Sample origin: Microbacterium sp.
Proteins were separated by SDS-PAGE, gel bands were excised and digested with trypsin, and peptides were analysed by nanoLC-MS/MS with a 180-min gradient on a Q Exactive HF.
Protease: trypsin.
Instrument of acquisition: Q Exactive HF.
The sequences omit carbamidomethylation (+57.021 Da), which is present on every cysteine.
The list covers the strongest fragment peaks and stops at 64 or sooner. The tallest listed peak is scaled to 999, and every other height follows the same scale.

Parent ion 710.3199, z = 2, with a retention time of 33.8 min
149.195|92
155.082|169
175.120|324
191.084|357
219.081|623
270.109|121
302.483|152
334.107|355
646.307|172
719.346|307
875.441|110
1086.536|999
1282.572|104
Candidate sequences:
1) M[Oxidation]ADPNGVTQWER | probable
Theoretical neutral mass: 1418.6249 Da; Mass error: +0.3 ppm; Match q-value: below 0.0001; Neutral mass: 1418.625 Da; Residues whose order the peaks leave open: M1-A2, P4-N5, G6-V7, T8-E11
Peak assignments: 155.082 is b2-CH4SO, 175.120 is y1, 191.084 is a2, 219.081 is b2, 270.109 is b3-CH4SO, 334.107 is b3, 719.346 is y5, 875.441 is y7, 1086.536 is y9